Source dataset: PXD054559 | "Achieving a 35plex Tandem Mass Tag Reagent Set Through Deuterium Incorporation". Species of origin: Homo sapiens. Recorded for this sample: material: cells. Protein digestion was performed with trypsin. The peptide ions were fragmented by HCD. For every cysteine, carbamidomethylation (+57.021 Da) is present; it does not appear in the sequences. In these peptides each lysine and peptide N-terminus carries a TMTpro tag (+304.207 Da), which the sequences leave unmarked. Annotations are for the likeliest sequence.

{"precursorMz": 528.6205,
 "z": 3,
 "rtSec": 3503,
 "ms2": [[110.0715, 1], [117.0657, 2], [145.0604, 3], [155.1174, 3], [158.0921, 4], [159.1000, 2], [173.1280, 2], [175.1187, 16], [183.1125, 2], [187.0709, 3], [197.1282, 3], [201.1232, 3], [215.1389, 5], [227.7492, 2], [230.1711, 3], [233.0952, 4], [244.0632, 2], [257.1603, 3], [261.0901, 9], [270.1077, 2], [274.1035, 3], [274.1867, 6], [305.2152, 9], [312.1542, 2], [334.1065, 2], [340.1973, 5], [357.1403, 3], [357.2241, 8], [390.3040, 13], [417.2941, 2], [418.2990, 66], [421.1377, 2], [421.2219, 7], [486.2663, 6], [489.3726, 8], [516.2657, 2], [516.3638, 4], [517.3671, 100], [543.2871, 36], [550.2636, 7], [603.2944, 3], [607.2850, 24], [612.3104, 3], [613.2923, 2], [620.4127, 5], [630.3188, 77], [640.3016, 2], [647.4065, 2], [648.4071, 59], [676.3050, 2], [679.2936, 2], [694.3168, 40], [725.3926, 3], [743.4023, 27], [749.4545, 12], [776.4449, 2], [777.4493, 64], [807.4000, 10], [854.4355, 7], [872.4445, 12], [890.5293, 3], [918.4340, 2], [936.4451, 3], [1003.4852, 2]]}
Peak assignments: y1 = 175.1187; y2 = 274.1867; y3 = 421.2219; y4 = 550.2636; y5 = 607.2850; y6 = 694.3168; y7 = 807.4000; y8 = 936.4451; b1 = 418.2990; b2 = 517.3671; b3 = 648.4071; b4 = 777.4493; b5 = 890.5293; y1-NH3 = 158.0921; y2-NH3 = 257.1603; y3-CH4SO = 357.2241; y4-CH4SO = 486.2663; y5-CH4SO = 543.2871; y6-CH4SO = 630.3188; y6-H2O = 676.3050; y7-CH4SO = 743.4023; y8-CH4SO = 872.4445; y8-H2O = 918.4340; y9-CH4SO = 1003.4852; a1 = 390.3040; a2 = 489.3726; a3 = 620.4127; a4 = 749.4545; internal-SG-CO = 117.0657; internal-SG = 145.0604; internal-LS-CO = 173.1280; internal-LS-H2O = 183.1125; internal-GE = 187.0709; internal-LS = 201.1232; internal-ME-CO = 233.0952; internal-ME = 261.0901; internal-SGE = 274.1035; internal-GEM[Oxidation] = 334.1065; internal-SGEM[Oxidation] = 421.1377; tag ion = 305.2152
Interpretation: LVMELSGEM[Oxidation]VR - confident, 99%
Mods: oxidation on M9 | Formula: C61[13C]7H119N15[15N]2O21S2 | Theoretical neutral mass: 1582.8383 Da | Precursor mass error: +0.8 ppm | Matched intensity: 91% | Cleavages seen: 10 of 10 | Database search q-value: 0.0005 | Protein: NADH dehydrogenase [ubiquinone] iron-sulfur protein 2, mitochondrial (NDUFS2, O75306) | Location: 97-107 | Taxon: Homo sapiens